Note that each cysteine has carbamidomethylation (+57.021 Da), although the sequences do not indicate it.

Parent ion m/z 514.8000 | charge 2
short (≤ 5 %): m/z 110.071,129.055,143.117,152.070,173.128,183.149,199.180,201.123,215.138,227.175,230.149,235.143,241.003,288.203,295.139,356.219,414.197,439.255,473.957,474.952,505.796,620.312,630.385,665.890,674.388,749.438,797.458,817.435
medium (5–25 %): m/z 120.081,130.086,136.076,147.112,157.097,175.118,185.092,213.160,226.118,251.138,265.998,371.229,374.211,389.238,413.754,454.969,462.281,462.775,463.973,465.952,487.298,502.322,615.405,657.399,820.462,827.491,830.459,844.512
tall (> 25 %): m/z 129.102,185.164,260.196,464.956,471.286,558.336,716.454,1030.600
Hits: {"SPQTLLELK": "99%"}
Explained intensity: 43%
Protein match: Protein phosphatase 1 regulatory inhibitor subunit 16B (PPP1R16B, Q96T49)
Protein positions: 476-484
Precursor neutral mass: 1027.585 Da
Residues the ladder does not order: none
Fragment assignments: [(129.102, "y(1)-H2O"), (130.086, "y(1)-NH3"), (147.112, "y(1)"), (157.097, "a(2)"), (185.092, "b(2)"), (260.196, "y(2)"), (295.139, "b(3)-H2O"), (356.219, "internal-LLE"), (371.229, "y(3)-H2O"), (389.238, "y(3)"), (413.754, "y(7)-H2O²⁺"), (414.197, "b(4)"), (462.281, "y(8)-H2O²⁺"), (462.775, "y(8)-NH3²⁺"), (471.286, "y(8)²⁺"), (502.322, "y(4)"), (505.796, "p-H2O²⁺"), (615.405, "y(5)"), (716.454, "y(6)"), (827.491, "y(7)-NH3"), (844.512, "y(7)")]

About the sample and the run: Sampled organism(s): Homo sapiens. Ions fragmented via HCD.